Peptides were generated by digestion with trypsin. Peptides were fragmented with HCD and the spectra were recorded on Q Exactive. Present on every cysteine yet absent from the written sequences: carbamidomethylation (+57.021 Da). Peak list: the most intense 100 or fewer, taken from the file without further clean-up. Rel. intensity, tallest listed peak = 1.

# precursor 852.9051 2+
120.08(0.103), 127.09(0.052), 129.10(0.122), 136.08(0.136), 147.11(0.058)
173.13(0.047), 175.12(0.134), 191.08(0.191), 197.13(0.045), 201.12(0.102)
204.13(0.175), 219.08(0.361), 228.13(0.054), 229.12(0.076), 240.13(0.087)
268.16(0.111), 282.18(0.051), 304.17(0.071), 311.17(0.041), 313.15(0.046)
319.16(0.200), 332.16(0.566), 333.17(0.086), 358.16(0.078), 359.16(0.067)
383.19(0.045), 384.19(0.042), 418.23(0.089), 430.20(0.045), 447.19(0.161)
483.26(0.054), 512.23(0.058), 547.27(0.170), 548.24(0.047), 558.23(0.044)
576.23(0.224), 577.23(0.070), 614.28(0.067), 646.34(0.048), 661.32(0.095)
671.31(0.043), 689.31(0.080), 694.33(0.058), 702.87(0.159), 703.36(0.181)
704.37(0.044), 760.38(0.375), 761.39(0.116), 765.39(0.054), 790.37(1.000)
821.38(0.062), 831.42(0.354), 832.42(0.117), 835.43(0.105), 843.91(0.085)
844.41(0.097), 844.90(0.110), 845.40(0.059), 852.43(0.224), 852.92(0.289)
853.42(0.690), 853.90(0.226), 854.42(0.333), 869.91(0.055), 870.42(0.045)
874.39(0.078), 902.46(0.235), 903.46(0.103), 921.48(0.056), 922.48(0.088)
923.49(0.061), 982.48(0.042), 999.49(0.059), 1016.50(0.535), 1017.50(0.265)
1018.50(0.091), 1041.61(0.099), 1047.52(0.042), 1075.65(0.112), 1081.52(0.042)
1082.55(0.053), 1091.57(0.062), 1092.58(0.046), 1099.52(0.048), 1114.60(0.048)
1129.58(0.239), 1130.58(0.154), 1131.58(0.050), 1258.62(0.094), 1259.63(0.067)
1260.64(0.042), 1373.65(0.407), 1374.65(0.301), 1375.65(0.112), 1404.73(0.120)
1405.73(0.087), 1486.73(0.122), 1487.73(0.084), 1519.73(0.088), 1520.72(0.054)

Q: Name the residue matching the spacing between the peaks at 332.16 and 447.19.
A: The distance between the peaks is 115.03, which fits the residue mass of aspartate (D), 115.03.

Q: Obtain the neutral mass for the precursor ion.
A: Take the m/z, subtract 1.00728, multiply what remains by 2, and you get 1703.796 Da.

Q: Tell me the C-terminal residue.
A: K, that is, lysine.

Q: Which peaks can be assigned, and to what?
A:
| m/z | ion |
|---|---|
| 332.16 | b3 |
| 1016.50 | y11 |
| 1373.65 | y14 |
| 760.38 | y8 |
| 219.08 | b2 |
| 831.42 | y9 |
| 1374.65 | y14 M+1 |
| 1017.50 | y11 M+1 |
| 1129.58 | y12 |
| 902.46 | y10 |
| 576.23 | b5 |
| 319.16 | y3 |
| 191.08 | a2 |
| 703.36 | y7 |
| 204.13 | y2 |
| 547.27 | y5 |
| 447.19 | b4 |
| 1130.58 | y12 M+1 |
| 1486.73 | y15 |
| 129.10 | y1-H2O |
| 832.42 | y9 M+1 |
| 1375.65 | y14 M+2 |
| 268.16 | b3-CH4SO |
| 903.46 | y10 M+1 |
| 201.12 | int ID-CO |
| 844.41 | precursor-H2O^2 M+1 |
| 661.32 | a6 |
| 1258.62 | y13 |
| 1018.50 | y11 M+2 |
| 418.23 | y4 |
| 333.17 | b3 M+1 |
| 843.91 | precursor-H2O^2 |
| 1487.73 | y15 M+1 |
| 689.31 | b6 |
| 358.16 | int IDE |
| 874.39 | b8 |
| 229.12 | int ID |
| 304.17 | a3 |
| 577.23 | b5 M+1 |
| 1259.63 | y13 M+1 |
| 147.11 | y1 |
| 512.23 | b5-CH4SO |
| 228.13 | int IN |
| 1131.58 | y12 M+2 |
| 646.34 | y6 |
| 548.24 | a5 |
| 383.19 | b4-CH4SO |
| 704.37 | y7 M+1 |
| 558.23 | b5-H2O |
| 671.31 | b6-H2O |
| 1260.64 | y13 M+2 |

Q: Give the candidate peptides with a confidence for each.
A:
- M[Oxidation]AIDEINAAGGVEVDGK | 99%

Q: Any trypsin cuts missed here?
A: No missed cleavages.

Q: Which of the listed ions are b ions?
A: b2, b3, b4, b5, b6 and b8.